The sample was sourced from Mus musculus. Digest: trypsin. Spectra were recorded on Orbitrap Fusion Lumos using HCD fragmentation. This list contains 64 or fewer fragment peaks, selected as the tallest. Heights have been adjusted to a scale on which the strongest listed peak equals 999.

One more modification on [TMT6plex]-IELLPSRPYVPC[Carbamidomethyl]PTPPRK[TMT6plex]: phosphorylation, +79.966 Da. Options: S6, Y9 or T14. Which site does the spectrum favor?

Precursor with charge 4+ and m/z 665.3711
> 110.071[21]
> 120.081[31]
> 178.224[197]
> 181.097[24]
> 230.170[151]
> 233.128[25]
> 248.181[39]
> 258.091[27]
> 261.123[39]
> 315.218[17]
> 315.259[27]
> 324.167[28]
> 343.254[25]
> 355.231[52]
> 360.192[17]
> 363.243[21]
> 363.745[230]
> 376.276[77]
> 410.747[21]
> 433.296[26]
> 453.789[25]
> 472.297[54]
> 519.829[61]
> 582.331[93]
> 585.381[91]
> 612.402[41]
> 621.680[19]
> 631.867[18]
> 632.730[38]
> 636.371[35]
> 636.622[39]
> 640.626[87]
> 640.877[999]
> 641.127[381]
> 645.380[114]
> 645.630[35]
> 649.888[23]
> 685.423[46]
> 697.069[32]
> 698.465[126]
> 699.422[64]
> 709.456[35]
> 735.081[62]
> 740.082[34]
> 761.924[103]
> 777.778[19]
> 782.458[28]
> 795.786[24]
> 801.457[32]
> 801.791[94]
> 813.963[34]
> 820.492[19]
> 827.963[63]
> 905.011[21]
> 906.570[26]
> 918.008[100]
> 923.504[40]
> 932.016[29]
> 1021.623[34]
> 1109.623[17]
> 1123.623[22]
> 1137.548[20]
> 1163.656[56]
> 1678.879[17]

Modified at T14: [TMT6plex]-IELLPSRPYVPC[Carbamidomethyl]PT[Phospho]PPRK[TMT6plex]. What is seen for b9²⁺ at 649.888, b10²⁺ at 699.422 and b12²⁺ at 827.963 fits T14 and does not fit Y9. Modification at T14 explains b7²⁺ at 519.829, b10²⁺ at 699.422 and b12²⁺ at 827.963; modification at S6 does not.

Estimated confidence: 0.99
Peak assignments: y1 = 376.276; y3²⁺ = 315.218; y4²⁺ = 363.745; b1 = 343.254; b2 = 472.297; b3 = 585.381; b4 = 698.465; b7²⁺ = 519.829; b9²⁺ = 649.888; b10²⁺ = 699.422; b12²⁺ = 827.963; y3-NH3 = 612.402; y4-NH3 = 709.456; y4-NH3²⁺ = 355.231; y6-H3PO4 = 906.570; y6-H3PO4²⁺ = 453.789; y8-H3PO4 = 1163.656; y8-H3PO4²⁺ = 582.331; y9-H3PO4²⁺ = 631.867; y11-H3PO4²⁺ = 761.924; y14-H3PO4²⁺ = 932.016; y17-H3PO4²⁺ = 1109.623; b7-NH3 = 1021.623; b14-H3PO4²⁺ = 918.008; a1 = 315.259; precursor-H3PO4⁴⁺ = 640.877; int PY-CO = 233.128; int PC[Carbamidomethyl] = 258.091; int PY = 261.123; int PYV = 360.192; intact tag = 230.170; precursor-H3PO4⁴⁺ isotope = 641.127